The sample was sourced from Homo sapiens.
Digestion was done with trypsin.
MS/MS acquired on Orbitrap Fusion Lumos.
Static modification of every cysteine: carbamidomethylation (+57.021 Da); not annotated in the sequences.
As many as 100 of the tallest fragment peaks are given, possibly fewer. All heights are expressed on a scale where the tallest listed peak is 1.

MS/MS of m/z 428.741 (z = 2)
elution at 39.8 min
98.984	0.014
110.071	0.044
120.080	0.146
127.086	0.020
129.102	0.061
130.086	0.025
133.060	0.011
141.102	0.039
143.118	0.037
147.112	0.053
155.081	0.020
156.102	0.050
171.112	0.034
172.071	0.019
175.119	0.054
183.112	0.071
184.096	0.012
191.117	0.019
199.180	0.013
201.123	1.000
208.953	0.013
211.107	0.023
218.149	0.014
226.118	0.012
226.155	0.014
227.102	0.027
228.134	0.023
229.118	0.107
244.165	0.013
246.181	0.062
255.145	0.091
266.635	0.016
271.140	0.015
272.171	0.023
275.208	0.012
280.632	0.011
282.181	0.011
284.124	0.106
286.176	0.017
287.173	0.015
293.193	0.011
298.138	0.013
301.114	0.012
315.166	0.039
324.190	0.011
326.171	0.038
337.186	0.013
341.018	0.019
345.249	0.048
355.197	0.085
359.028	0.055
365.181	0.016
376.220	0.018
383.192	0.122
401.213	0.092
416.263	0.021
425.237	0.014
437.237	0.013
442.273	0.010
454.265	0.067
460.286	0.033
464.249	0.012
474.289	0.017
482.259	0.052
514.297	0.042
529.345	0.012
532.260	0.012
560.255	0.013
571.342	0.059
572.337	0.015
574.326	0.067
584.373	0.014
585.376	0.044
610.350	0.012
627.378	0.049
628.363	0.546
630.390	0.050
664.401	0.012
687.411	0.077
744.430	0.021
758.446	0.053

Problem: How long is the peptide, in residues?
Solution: 8 residues.

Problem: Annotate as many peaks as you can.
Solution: y1+ +K at 147.112, y2+ +V at 246.181, y3+ +V at 345.249, y4+ +E at 474.289, y5+ +P at 571.342, y5++ at 286.176, y6+ +G at 628.363, b2+ +DI at 229.118, b4+ +GP at 383.192, y1-H2O+ at 129.102, y1-NH3+ at 130.086, y6-H2O+ at 610.350, b2-H2O+ at 211.107, b4-H2O+ at 365.181, a2+ at 201.123, a4+ at 355.197, int GP-CO at 127.086, int IG-CO at 143.118, int GP at 155.081, int IG at 171.112, int PE at 227.102, int GPE at 284.124, int PEV at 326.171, int PEVV at 425.237

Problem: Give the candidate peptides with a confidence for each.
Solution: DIGPEVVK
Probability: 99%

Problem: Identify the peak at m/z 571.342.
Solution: m/z 571.342: y5+, the last 5 residues (PEVVK), charge 1+.